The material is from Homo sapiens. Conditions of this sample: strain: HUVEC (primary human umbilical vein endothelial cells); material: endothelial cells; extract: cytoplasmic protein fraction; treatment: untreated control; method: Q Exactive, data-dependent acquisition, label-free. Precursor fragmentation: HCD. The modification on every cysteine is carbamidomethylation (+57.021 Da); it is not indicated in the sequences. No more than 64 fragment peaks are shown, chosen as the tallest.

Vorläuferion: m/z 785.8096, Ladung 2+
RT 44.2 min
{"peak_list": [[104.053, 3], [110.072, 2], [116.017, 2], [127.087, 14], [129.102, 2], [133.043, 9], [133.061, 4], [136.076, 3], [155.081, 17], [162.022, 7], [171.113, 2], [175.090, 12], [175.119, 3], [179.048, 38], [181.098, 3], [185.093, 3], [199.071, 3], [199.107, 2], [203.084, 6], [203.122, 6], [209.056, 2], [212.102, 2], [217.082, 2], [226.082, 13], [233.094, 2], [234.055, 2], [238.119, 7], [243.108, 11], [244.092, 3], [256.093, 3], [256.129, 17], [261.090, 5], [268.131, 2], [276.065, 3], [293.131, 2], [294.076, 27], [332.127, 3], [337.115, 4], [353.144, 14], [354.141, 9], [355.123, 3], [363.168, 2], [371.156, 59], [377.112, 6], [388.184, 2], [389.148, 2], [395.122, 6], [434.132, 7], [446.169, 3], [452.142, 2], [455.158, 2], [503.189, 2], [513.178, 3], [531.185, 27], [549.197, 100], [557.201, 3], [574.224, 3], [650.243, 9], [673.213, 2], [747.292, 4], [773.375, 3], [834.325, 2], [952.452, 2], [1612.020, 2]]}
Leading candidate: AMENQYSPTPGTDC (prob. 99%)
Formula: C63H95N17O26S2 | Calculated mass: 1569.6076 Da | Share of listed intensity explained: 83% | From protein: Complement component C1q receptor (CD93, Q9NPY3) | Residues: 639-652 | Protein's organism: Homo sapiens | Residues the ladder does not order: A1-M2
Marked peaks: 104.05 [imm M]; 127.09 [internal PG-CO]; 133.04 [imm C(cam)]; 136.08 [imm Y]; 155.08 [internal PG]; 171.11 [internal PT-CO]; 175.09 [a2]; 179.05 [y1]; 181.10 [internal PT-H2O]; 185.09 [internal SP]; 199.07 [internal TD-H2O]; 199.11 [internal PT]; 203.08 [b2]; 217.08 [internal TD]; 226.08 [internal EN-H2O]; 233.09 [internal ME-CO]; 238.12 [internal TPG-H2O]; 243.11 [internal NQ]; 244.09 [internal EN]; 256.13 [internal TPG]; 261.09 [internal ME]; 276.07 [y2-H2O]; 294.08 [y2]; 332.13 [b3]; 371.16 [internal PGTD]; 377.11 [y3-H2O]; 395.12 [y3]; 434.13 [y4-H2O]; 446.17 [b4]; 452.14 [y4]; 503.19 [internal MENQ]; 531.19 [y5-H2O]; 549.20 [y5]; 557.20 [b5-NH3]; 574.22 [b5]; 650.24 [y6]; 747.29 [y7]; 834.33 [y8]